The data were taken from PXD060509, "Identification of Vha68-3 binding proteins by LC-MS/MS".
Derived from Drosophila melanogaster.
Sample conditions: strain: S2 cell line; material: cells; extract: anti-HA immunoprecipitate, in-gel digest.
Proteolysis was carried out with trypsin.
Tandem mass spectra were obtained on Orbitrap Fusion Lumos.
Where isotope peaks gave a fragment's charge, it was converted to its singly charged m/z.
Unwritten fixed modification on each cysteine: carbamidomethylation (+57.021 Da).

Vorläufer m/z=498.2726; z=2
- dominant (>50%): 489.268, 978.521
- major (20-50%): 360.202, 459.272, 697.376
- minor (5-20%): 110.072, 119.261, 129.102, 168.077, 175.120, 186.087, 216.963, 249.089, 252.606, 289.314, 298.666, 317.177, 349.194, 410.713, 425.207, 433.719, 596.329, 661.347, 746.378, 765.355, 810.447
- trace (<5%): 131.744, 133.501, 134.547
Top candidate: QGITHVGQR
Probability: 0.99
Formula: C41H70N16O13 | Theoretical neutral mass: 994.5308 Da | Error: -0.2 ppm | Bond coverage: 6 of 8 | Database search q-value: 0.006 | Observed mass: 994.531 Da
Peak labels: y1 = 175.120, y3 = 360.202, y4 = 459.272, y5 = 596.329, y5++ = 298.666, y6 = 697.376, y6++ = 349.194, y7 = 810.447, b2 = 186.087, b2-H2O = 168.077, prec-H2O++ = 489.268, imm(H) = 110.072